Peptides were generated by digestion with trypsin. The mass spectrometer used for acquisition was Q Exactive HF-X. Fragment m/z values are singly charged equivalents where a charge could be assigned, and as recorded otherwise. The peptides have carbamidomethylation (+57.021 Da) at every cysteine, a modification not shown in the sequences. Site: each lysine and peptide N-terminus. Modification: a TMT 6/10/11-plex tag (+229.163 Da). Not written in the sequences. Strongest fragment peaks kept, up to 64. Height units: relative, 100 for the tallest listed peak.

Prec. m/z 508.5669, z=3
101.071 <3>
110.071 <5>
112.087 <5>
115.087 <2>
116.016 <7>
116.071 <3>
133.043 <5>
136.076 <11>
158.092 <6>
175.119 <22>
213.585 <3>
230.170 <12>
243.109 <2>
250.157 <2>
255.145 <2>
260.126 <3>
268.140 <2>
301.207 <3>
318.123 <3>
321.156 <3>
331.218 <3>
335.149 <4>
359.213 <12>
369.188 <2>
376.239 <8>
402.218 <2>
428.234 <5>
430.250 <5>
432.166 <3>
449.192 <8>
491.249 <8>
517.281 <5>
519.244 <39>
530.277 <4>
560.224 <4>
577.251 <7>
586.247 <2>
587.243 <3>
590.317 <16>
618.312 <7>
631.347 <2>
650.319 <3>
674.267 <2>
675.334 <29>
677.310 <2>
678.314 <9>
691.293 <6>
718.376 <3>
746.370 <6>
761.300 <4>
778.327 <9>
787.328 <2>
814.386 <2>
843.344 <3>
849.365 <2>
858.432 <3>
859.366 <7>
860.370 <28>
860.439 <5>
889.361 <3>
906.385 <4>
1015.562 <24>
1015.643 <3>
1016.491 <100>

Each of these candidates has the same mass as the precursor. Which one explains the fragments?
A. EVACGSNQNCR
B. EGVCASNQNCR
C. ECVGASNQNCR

C, that is, ECVGASNQNCR. Looking at matched b and y ions, we get 8 for A, 10 for B and 13 for C.

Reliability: 0.99
Ions assigned: Q immonium at 101.07; R-NH3 immonium at 112.09; C(cam) immonium at 133.04; y1-NH3 at 158.09; y1 at 175.12; whole tag at 230.17; internal NQ at 243.11; y2-NH3 at 318.12; a1 at 331.22; y2 at 335.15; b1 at 359.21; y3-NH3 at 432.17; y3 at 449.19; a2 at 491.25; b2 at 519.24; y4-NH3 at 560.22; y4 at 577.25; a3 at 590.32; b3 at 618.31; y5-NH3 at 674.27; b4 at 675.33; y5 at 691.29; a5 at 718.38; b5 at 746.37; y6-NH3 at 761.30; y6 at 778.33; y7 at 849.37; y8-NH3 at 889.36; y8 at 906.39